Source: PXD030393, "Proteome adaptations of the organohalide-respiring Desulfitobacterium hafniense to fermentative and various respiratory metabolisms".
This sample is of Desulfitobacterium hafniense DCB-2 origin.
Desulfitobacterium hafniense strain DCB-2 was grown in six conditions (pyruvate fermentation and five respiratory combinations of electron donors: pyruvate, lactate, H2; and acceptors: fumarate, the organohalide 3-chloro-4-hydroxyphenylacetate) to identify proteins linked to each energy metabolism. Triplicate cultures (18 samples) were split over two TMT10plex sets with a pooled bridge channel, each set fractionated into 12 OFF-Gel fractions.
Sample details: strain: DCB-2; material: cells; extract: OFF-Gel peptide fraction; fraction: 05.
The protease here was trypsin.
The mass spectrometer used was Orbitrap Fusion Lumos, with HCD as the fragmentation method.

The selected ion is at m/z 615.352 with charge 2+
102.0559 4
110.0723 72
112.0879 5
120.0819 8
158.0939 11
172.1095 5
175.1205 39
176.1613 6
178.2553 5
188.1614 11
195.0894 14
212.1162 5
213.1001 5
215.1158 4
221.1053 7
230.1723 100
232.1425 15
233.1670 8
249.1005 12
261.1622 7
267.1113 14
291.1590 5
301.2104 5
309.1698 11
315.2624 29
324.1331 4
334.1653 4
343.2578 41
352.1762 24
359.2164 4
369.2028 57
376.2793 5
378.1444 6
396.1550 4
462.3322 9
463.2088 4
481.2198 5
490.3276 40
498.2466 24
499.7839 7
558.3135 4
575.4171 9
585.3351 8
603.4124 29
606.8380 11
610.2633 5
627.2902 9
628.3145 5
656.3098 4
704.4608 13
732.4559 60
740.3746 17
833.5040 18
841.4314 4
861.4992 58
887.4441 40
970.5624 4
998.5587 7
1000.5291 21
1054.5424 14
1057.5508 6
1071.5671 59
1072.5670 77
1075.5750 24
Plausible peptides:
* (tmt)-LFLEEHGR (confidence 99%)
Calculated mass: 1228.6767 Da | Explained intensity: 73% | Backbone bonds with an ion: 7 of 7 | Precursor neutral mass: 1228.689 Da
Ions assigned: y1+ at 175.1205, y2+ at 232.1425, y3+ at 369.2028, y4+ at 498.2466, y5+ at 627.2902, y6+ at 740.3746, y7+ at 887.4441, b1+ at 343.2578, b2+ at 490.3276, b3+ at 603.4124, b4+ at 732.4559, b5+ at 861.4992, b6+ at 998.5587, b6++ at 499.7839, y1-NH3+ at 158.0939, y2-NH3+ at 215.1158, y3-NH3+ at 352.1762, y4-NH3+ at 481.2198, y5-NH3+ at 610.2633, a1+ at 315.2624, a2+ at 462.3322, a3+ at 575.4171, a4+ at 704.4608, a5+ at 833.5040, a6+ at 970.5624, prec-NH3++ at 606.8380, int HG at 195.0894, int FL-CO at 233.1670, int EH-H2O at 249.1005, int FL at 261.1622, int EH at 267.1113, int EHG at 324.1331, int EEH-H2O at 378.1444, int EEH at 396.1550, immonium E at 102.0559, immonium H at 110.0723, immonium R-NH3 at 112.0879, immonium F at 120.0819, tag ion at 230.1723